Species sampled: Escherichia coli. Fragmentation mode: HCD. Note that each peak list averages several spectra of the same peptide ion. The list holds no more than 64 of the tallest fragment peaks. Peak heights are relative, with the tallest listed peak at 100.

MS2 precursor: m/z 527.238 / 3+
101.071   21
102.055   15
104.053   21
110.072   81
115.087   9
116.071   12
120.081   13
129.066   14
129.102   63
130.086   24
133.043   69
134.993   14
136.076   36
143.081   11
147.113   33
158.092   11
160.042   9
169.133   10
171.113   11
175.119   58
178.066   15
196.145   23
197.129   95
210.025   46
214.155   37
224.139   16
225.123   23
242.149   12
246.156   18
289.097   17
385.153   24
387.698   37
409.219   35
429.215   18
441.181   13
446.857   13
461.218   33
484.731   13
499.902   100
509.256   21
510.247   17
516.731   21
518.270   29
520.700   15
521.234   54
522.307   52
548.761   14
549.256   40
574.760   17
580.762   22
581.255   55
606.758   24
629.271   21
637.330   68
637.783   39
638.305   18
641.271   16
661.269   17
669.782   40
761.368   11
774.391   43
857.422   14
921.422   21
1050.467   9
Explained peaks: {"y1": 175.119, "y2": 246.156, "y3": 409.219, "y4": 522.307, "y5": 637.330, "y6": 774.391, "y6++": 387.698, "y7": 921.422, "y7++": 461.218, "y8": 1050.467, "y10++": 669.782, "y10+++": 446.857, "b2": 242.149, "y1-NH3": 158.092, "y7-CH4SO": 857.422, "y7-CH4SO++": 429.215, "y8-H2O++": 516.731, "y9-H2O++": 580.762, "y9-NH3++": 581.255, "y10-CH4SO++": 637.783, "y10-NH3++": 661.269, "b2-H2O": 224.139, "b2-NH3": 225.123, "b3-NH3": 385.153, "b5-H2O": 641.271, "b8-H2O++": 520.700, "a1": 101.071, "a2": 214.155, "precursor-H2O+++": 521.234, "int. C[Carbamidomethyl]Q": 289.097, "imm(E)": 102.055, "imm(M)": 104.053, "imm(H)": 110.072, "imm(C(cam))": 133.043, "imm(Y)": 136.076}
Proposed peptide: QLC[Carbamidomethyl]QEM[Oxidation]HDLYAR [99%]
PTMs: carbamidomethylation on C3 and oxidation on M6; Formula: C65H102N20O22S2; Intensity explained: 59%; Cleavages seen: 9 of 11; Source protein: Inducible ornithine decarboxylase (speF, P24169)